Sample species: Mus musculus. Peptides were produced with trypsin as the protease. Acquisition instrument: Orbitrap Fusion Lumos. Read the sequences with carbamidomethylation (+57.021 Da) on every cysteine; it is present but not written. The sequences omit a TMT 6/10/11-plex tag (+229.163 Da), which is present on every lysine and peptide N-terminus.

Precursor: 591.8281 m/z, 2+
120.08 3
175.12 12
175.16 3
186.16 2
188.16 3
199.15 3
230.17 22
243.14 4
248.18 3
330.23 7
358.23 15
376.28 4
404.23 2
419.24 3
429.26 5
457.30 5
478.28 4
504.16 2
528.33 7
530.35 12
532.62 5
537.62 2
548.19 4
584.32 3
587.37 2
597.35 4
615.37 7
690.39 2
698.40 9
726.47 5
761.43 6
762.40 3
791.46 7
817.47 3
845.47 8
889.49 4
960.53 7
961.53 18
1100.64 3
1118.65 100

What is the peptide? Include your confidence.
QAVSM(+15.99)FVR, 99%

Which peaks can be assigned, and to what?
230.17 tag ion
358.23 b1
175.12 y1
698.40 b5-CH4SO
845.47 b6-CH4SO
528.33 b3
615.37 b4
330.23 a1
761.43 y7-CH4SO
429.26 b2
597.35 b4-H2O
120.08 Imm-F
762.40 b5
404.23 y3-NH3
587.37 a4
690.39 y6-CH4SO